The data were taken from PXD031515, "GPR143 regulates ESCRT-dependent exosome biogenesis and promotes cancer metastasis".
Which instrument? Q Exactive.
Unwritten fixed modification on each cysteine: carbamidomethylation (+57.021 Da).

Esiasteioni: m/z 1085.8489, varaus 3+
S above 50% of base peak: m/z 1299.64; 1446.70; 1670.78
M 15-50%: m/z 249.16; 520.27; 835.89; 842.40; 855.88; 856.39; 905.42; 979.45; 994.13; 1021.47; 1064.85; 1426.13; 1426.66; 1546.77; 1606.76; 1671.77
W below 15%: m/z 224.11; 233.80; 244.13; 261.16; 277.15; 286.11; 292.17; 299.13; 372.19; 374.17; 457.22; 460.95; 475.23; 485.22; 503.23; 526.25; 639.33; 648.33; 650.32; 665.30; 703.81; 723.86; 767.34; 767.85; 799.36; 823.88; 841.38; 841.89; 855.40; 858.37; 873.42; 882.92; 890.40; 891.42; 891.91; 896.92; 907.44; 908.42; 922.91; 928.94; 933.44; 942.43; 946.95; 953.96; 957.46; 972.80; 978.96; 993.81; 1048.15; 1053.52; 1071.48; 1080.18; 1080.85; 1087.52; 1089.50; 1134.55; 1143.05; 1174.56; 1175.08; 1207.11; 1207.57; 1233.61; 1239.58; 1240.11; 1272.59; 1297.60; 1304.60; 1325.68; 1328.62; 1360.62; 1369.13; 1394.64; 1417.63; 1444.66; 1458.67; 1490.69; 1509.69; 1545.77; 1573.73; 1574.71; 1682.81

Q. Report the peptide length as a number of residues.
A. Length: 26 residues.

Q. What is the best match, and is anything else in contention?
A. IYKDQMEYM[Oxidation]LQNHVFPLFSSELGYMR, 0.99

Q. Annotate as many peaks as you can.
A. int. KD 244.13, a2 249.16, int. LF 261.16, b2 277.15, int. YK 292.17, int. KDQ 372.19, int. KDQM 503.23, b4 520.27, y4 526.25, y5 639.33, b5 648.33, y11++ 650.32, y12++ 723.86, y7 855.40, b13++ 855.88, b13++ iso1 856.39, b7-H2O 890.40, b14++ 905.42, b7 908.42, y8 942.43, y16-H2O++ 953.96, b15++ 978.96, b15++ iso1 979.45, y24+++ 993.81, y24+++ iso1 994.13, y25+++ 1048.15, b8 1071.48, y9 1089.50, y19++ 1174.56, y19++ iso1 1175.08, y21-CH4SO++ 1272.59, y11 1299.64, y21++ 1304.60, y23-NH3++ 1417.63, y23++ 1426.13, y12 1446.70, b12-CH4SO 1509.69, y13 1545.77, y13 iso1 1546.77